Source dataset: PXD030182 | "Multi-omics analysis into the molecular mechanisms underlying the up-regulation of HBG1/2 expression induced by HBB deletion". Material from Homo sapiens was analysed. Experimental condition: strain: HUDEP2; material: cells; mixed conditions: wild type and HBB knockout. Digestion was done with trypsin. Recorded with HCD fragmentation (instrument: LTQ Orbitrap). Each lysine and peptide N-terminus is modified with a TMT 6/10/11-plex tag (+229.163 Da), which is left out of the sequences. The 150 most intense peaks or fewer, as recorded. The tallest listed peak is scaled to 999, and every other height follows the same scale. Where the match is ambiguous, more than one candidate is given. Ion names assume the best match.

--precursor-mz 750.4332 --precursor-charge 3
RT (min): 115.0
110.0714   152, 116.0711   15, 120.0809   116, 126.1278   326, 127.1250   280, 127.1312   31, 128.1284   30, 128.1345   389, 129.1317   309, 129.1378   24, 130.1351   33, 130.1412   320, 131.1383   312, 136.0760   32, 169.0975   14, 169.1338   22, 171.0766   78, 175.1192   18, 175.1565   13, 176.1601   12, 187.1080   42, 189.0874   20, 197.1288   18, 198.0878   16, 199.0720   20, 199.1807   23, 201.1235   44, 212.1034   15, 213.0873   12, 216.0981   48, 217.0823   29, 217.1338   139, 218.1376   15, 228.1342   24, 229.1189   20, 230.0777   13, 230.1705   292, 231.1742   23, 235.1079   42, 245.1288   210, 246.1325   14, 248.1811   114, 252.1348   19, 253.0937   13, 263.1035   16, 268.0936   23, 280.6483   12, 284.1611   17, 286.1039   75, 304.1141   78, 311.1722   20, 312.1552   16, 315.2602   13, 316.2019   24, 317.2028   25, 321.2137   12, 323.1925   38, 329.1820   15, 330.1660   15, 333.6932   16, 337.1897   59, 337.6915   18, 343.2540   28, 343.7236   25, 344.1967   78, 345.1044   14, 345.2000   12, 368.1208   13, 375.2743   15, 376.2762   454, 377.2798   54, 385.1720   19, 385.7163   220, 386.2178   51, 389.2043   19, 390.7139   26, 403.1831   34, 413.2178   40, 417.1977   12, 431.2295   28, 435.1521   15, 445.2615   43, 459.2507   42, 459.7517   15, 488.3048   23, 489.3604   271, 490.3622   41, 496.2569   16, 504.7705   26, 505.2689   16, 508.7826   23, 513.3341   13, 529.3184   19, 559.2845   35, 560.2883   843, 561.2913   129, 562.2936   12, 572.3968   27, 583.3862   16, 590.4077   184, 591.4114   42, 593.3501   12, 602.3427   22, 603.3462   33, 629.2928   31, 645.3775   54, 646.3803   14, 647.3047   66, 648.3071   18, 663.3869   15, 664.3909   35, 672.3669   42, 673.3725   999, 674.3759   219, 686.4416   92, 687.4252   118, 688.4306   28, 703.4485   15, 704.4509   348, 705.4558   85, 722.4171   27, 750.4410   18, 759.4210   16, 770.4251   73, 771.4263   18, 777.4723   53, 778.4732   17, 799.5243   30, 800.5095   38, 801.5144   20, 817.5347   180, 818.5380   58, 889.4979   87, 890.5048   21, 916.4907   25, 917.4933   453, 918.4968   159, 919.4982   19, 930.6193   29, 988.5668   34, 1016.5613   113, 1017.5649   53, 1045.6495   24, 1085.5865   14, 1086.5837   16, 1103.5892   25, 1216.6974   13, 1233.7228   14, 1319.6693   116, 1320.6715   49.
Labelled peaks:
| m/z | ion |
|---|---|
| 376.2762 | y1 |
| 489.3604 | y2 |
| 590.4077 | y3 |
| 704.4509 | y4 |
| 817.5347 | y5 |
| 930.6193 | y6 |
| 1045.6495 | y7 |
| 1233.7228 | y9 |
| 602.3427 | y14^3 |
| 317.2028 | b1 |
| 445.2615 | b2 |
| 560.2883 | b3 |
| 673.3725 | b4 |
| 770.4251 | b5 |
| 917.4933 | b6 |
| 1016.5613 | b7 |
| 1103.5892 | b8 |
| 1319.6693 | b10 |
| 572.3968 | y3-H2O |
| 686.4416 | y4-H2O |
| 687.4252 | y4-NH3 |
| 343.7236 | y4-H2O^2 |
| 799.5243 | y5-H2O |
| 800.5095 | y5-NH3 |
| 1216.6974 | y9-NH3 |
| 1085.5865 | b8-H2O |
| 645.3775 | a4 |
| 889.4979 | a6 |
| 988.5668 | a7 |
| 169.0975 | int. VS-H2O |
| 171.0766 | int. ST-H2O |
| 187.1080 | int. VS |
| 189.0874 | int. ST |
| 198.0878 | int. NT-H2O |
| 199.0720 | int. TD-H2O |
| 201.1235 | int. DI-CO |
| 216.0981 | int. NT |
| 217.0823 | int. TD |
| 217.1338 | int. PF-CO |
| 228.1342 | int. IN |
| 229.1189 | int. DI |
| 245.1288 | int. PF |
| 286.1039 | int. STD-H2O |
| 304.1141 | int. STD |
| 311.1722 | int. INT-H2O |
| 312.1552 | int. TDI-H2O |
| 329.1820 | int. INT |
| 330.1660 | int. TDI |
| 344.1967 | int. PFV |
| 403.1831 | int. VSTD |
| 417.1977 | int. STDI |
| 431.2295 | int. PFVS |
| 647.3047 | int. PFVSTD |
| 120.0809 | immonium F |
| 230.1705 | tag ion |
| 126.1278 | tag reporter |
| 127.1250 | tag reporter |
| 127.1312 | tag reporter |
| 128.1284 | tag reporter |
| 128.1345 | tag reporter |
| 129.1317 | tag reporter |
| 129.1378 | tag reporter |
| 130.1351 | tag reporter |
| 130.1412 | tag reporter |
| 131.1383 | tag reporter |
| 218.1376 | int. PF-CO+i |
| 231.1742 | tag ion+i |
| 246.1325 | int. PF+i |
| 345.2000 | int. PFV+i |
| 377.2798 | y1+i |
| 490.3622 | y2+i |
| 561.2913 | b3+i |
| 562.2936 | b3+2i |
| 591.4114 | y3+i |
| 646.3803 | a4+i |
| 648.3071 | int. PFVSTD+i |
| 674.3759 | b4+i |
| 688.4306 | y4-NH3+i |
| 705.4558 | y4+i |
| 771.4263 | b5+i |
| 801.5144 | y5-NH3+i |
| 818.5380 | y5+i |
| 890.5048 | a6+i |
| 918.4968 | b6+i |
| 919.4982 | b6+2i |
| 1017.5649 | b7+i |
| 1086.5837 | b8-H2O+i |
| 1320.6715 | b10+i |
Call: SQDIPFVSTDIINTLK
Certainty: firm
PTMs: only the fixed ones
Molecular formula: C96[13C]8H171N21[15N]2O31
Calculated mass: 2248.2720 Da
Precursor error: +2.5 ppm
Bonds covered: 15 of 15
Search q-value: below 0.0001
Protein: Cordon-bleu protein-like 1 (COBLL1, Q53SF7)
Residues: 441-456
Observed mass: 2248.278 Da
Order not fixed by the main ion series: none